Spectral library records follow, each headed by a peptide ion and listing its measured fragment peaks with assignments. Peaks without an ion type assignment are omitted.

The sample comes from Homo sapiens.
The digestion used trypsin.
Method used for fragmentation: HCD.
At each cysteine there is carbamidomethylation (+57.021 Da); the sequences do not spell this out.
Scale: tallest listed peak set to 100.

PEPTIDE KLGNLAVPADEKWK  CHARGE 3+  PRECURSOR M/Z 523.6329
Mz:129.1026 | height:43 | assignment:y_1-H2O
Mz:130.0866 | height:7 | assignment:y_1-NH3
Mz:141.1025 | height:22 | assignment:b_3-H2O++
Mz:147.1130 | height:8 | assignment:y_1
Mz:159.0917 | height:4 | assignment:imm. W
Mz:169.0976 | height:17 | assignment:int PA
Mz:284.1244 | height:18 | assignment:int PAD
Mz:285.1561 | height:15 | assignment:int LGN
Mz:286.6633 | height:4 | assignment:y_4-H2O++
Mz:299.1911 | height:5 | assignment:b_6++
Mz:315.1825 | height:6 | assignment:y_2-H2O
Mz:333.1929 | height:22 | assignment:y_2
Mz:356.1944 | height:13 | assignment:int GNLA
Mz:373.1745 | height:6 | assignment:int DEK
Mz:396.2244 | height:12 | assignment:b_4-NH3
Mz:398.2405 | height:7 | assignment:int LGNL
Mz:413.1677 | height:25 | assignment:int PADE
Mz:413.2505 | height:13 | assignment:b_4
Mz:424.2578 | height:5 | assignment:b_9-NH3++
Mz:428.2222 | height:12 | assignment:y_7-H2O++
Mz:437.2277 | height:68 | assignment:y_7++
Mz:461.2882 | height:11 | assignment:y_3
Mz:498.3398 | height:6 | assignment:a_5
Mz:509.3097 | height:19 | assignment:b_5-NH3
Mz:526.3359 | height:71 | assignment:b_5
Mz:541.2629 | height:29 | assignment:int PADEK
Mz:559.2527 | height:7 | assignment:int DEKW
Mz:569.3776 | height:11 | assignment:a_6
Mz:572.3201 | height:6 | assignment:y_4-H2O
Mz:579.3635 | height:8 | assignment:b_6-H2O
Mz:580.3472 | height:36 | assignment:b_6-NH3
Mz:590.3306 | height:21 | assignment:y_4
Mz:597.3730 | height:100 | assignment:b_6
Mz:668.4466 | height:8 | assignment:a_7
Mz:679.4139 | height:9 | assignment:b_7-NH3
Mz:696.4415 | height:34 | assignment:b_7
Mz:705.3573 | height:32 | assignment:y_5
Mz:727.3415 | height:15 | assignment:int PADEKW
Mz:776.3948 | height:32 | assignment:y_6
Mz:855.4437 | height:4 | assignment:y_7-H2O
Mz:873.4480 | height:79 | assignment:y_7
Mz:972.5099 | height:5 | assignment:y_8
Confidence in the match: very high

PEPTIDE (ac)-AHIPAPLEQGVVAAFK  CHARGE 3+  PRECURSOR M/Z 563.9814
Mz:110.0713 | height:26 | assignment:imm. H
Mz:120.0809 | height:52 | assignment:imm. F
Mz:129.1024 | height:47 | assignment:y_1-H2O
Mz:130.0860 | height:21 | assignment:y_1-NH3
Mz:141.1025 | height:6 | assignment:int PA-CO
Mz:147.1125 | height:58 | assignment:y_1
Mz:169.0968 | height:10 | assignment:int PA
Mz:183.1491 | height:22 | assignment:int IP-CO
Mz:211.1425 | height:7 | assignment:int IP
Mz:243.1329 | height:5 | assignment:int LE
Mz:251.1139 | height:68 | assignment:b_2
Mz:294.1816 | height:21 | assignment:y_2
Mz:315.1744 | height:14 | assignment:b_6++
Mz:327.2038 | height:8 | assignment:int GVVA
Mz:340.1860 | height:22 | assignment:int PLE
Mz:364.1973 | height:87 | assignment:b_3
Mz:379.2336 | height:8 | assignment:int IPAP
Mz:436.2536 | height:40 | assignment:y_4
Mz:508.2777 | height:7 | assignment:int PAPLE
Mz:532.2864 | height:100 | assignment:b_5
Mz:535.3223 | height:31 | assignment:y_5
Mz:634.3964 | height:8 | assignment:y_6
Mz:691.4140 | height:60 | assignment:y_7
Mz:802.4538 | height:29 | assignment:y_8-NH3
Mz:819.4754 | height:30 | assignment:y_8
Mz:930.5082 | height:8 | assignment:y_9-H2O
Mz:948.5230 | height:23 | assignment:y_9
Confidence in the match: very high

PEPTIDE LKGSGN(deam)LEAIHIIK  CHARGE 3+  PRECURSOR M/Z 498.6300
Mz:110.0717 | height:16 | assignment:imm. H
Mz:129.1024 | height:100 | assignment:y_1-H2O
Mz:130.0864 | height:17 | assignment:y_1-NH3
Mz:147.1128 | height:22 | assignment:y_1
Mz:187.1439 | height:17 | assignment:y_3++
Mz:242.1868 | height:11 | assignment:b_2
Mz:260.1967 | height:15 | assignment:y_2
Mz:317.1093 | height:8 | assignment:int GSGN(deam)
Mz:322.1876 | height:10 | assignment:int AIH
Mz:364.2328 | height:10 | assignment:int IHI
Mz:373.2818 | height:10 | assignment:y_3
Mz:435.2705 | height:7 | assignment:int AIHI
Mz:468.7976 | height:5 | assignment:y_8++
Mz:510.3394 | height:23 | assignment:y_4
Mz:558.2891 | height:18 | assignment:b_6
Mz:561.2994 | height:10 | assignment:b_11++
Mz:617.8453 | height:5 | assignment:b_12++
Mz:623.4247 | height:15 | assignment:y_5
Mz:626.8478 | height:11 | assignment:y_12++
Mz:671.3718 | height:9 | assignment:b_7
Mz:690.8964 | height:8 | assignment:y_13++
Mz:694.4620 | height:27 | assignment:y_6
Mz:823.5028 | height:22 | assignment:y_7
Mz:871.4553 | height:6 | assignment:b_9
Mz:936.5897 | height:6 | assignment:y_8
Confidence in the match: high

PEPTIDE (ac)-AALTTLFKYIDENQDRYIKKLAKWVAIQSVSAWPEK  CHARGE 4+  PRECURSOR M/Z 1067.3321
Mz:129.1027 | height:17 | assignment:y_1-H2O
Mz:147.1130 | height:6 | assignment:y_1
Mz:159.0920 | height:11 | assignment:imm. W
Mz:185.0923 | height:21 | assignment:b_2
Mz:199.1086 | height:6 | assignment:int PE-CO
Mz:227.1031 | height:10 | assignment:int PE
Mz:270.1823 | height:15 | assignment:a_3
Mz:298.1768 | height:35 | assignment:b_3
Mz:355.1978 | height:7 | assignment:y_3-H2O
Mz:373.2086 | height:100 | assignment:y_3
Mz:381.2144 | height:14 | assignment:b_4-H2O
Mz:399.2266 | height:13 | assignment:b_4
Mz:482.2618 | height:30 | assignment:b_5-H2O
Mz:559.2888 | height:21 | assignment:y_4
Mz:595.3476 | height:29 | assignment:b_6-H2O
Mz:630.3259 | height:8 | assignment:y_5
Mz:717.3568 | height:19 | assignment:y_6
Mz:816.4310 | height:10 | assignment:y_7
Mz:880.1482 | height:6 | assignment:b_22+++
Mz:903.4557 | height:24 | assignment:y_8
Mz:922.8456 | height:23 | assignment:b_23+++
Mz:984.8823 | height:14 | assignment:b_24+++
Mz:1014.4883 | height:9 | assignment:y_9-NH3
Mz:1017.9012 | height:35 | assignment:b_25+++
Mz:1031.5200 | height:28 | assignment:y_9
Mz:1041.5826 | height:19 | assignment:b_26+++
Mz:1063.0812 | height:12 | assignment:precursor-NH3++++
Mz:1063.3293 | height:20 | assignment:precursor-NH3++++ 13C
Mz:1063.5808 | height:18 | assignment:precursor-NH3++++ 13C2
Mz:1079.2803 | height:21 | assignment:b_27+++
Mz:1121.9572 | height:9 | assignment:b_28+++
Mz:1144.6021 | height:26 | assignment:y_10
Mz:1163.6162 | height:6 | assignment:b_19++
Mz:1215.6388 | height:40 | assignment:y_11
Mz:1236.6791 | height:9 | assignment:b_32+++
Mz:1290.0422 | height:11 | assignment:y_32+++
Mz:1298.7059 | height:20 | assignment:b_33+++
Mz:1314.7065 | height:25 | assignment:y_12
Mz:1319.7162 | height:6 | assignment:b_22++
Mz:1323.7134 | height:7 | assignment:y_33+++
Mz:1500.7839 | height:20 | assignment:y_13
Confidence in the match: very high

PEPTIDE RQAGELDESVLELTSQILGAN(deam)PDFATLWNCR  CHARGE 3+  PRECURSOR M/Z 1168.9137
Mz:101.0714 | height:57 | assignment:imm. Q
Mz:120.0807 | height:100 | assignment:imm. F
Mz:159.0919 | height:53 | assignment:imm. W
Mz:175.1190 | height:50 | assignment:y_1
Mz:197.1283 | height:18 | assignment:int LT-H2O
Mz:200.1033 | height:45 | assignment:int QA
Mz:213.0868 | height:23 | assignment:int N(deam)P
Mz:215.1394 | height:23 | assignment:int LT
Mz:243.1341 | height:63 | assignment:int EL
Mz:257.1248 | height:48 | assignment:int QAG
Mz:317.1452 | height:15 | assignment:int TSQ
Mz:430.2302 | height:18 | assignment:int LTSQ
Mz:449.1924 | height:55 | assignment:y_3
Mz:534.2616 | height:22 | assignment:y_8++
Mz:543.2614 | height:25 | assignment:b_10++
Mz:599.8060 | height:42 | assignment:b_11++
Mz:635.2658 | height:73 | assignment:y_4
Mz:655.3243 | height:20 | assignment:b_12-H2O++
Mz:664.3290 | height:73 | assignment:b_12++
Mz:712.3453 | height:47 | assignment:b_13-NH3++
Mz:762.3892 | height:19 | assignment:b_14-H2O++
Mz:770.3767 | height:20 | assignment:b_7
Mz:771.3842 | height:44 | assignment:b_14++
Mz:849.3958 | height:42 | assignment:y_6
Mz:899.4120 | height:16 | assignment:b_8
Mz:920.4329 | height:42 | assignment:y_7
Mz:986.4561 | height:21 | assignment:b_9
Mz:1067.5048 | height:40 | assignment:y_8
Mz:1068.5093 | height:45 | assignment:b_10-NH3
Mz:1085.5208 | height:80 | assignment:b_10
Mz:1198.5898 | height:20 | assignment:b_11
Mz:1279.5925 | height:94 | assignment:y_10
Mz:1327.6277 | height:56 | assignment:b_12
Mz:1394.6263 | height:21 | assignment:y_11
Mz:1522.6614 | height:54 | assignment:y_13
Mz:1635.7327 | height:20 | assignment:y_14
Confidence in the match: high